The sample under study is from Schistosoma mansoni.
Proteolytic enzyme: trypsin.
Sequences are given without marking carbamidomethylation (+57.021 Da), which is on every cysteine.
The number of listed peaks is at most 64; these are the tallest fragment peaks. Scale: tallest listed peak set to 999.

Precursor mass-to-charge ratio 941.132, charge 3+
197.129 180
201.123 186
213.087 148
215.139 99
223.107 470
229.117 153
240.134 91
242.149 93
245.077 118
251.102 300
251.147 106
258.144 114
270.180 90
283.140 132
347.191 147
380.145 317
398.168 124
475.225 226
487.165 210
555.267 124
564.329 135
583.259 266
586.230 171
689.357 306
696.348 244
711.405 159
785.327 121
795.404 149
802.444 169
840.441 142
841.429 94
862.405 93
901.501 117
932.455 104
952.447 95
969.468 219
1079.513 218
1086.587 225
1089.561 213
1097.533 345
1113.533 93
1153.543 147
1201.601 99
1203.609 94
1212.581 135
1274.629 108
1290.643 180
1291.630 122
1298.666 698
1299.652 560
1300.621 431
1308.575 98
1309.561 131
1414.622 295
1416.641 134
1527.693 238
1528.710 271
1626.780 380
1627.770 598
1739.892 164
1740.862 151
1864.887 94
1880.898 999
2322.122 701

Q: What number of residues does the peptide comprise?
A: Length: 25 residues.

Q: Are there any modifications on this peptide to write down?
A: No, none to report.

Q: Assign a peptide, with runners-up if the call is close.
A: IGVETPGQYHIVLDSDQEEFGGFKR (99%)

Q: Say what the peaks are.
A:
270.180: b3
283.140: int PGQ
564.329: y5
696.348: int PGQYHI
711.405: y6
840.441: y7
952.447: y8-17
969.468: y8
1079.513: y9-18
1097.533: y9
1212.581: y10
1414.622: y12
1527.693: y13
1626.780: y14
1627.770: y14 iso1
1739.892: y15
2322.122: y20

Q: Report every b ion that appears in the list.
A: b3.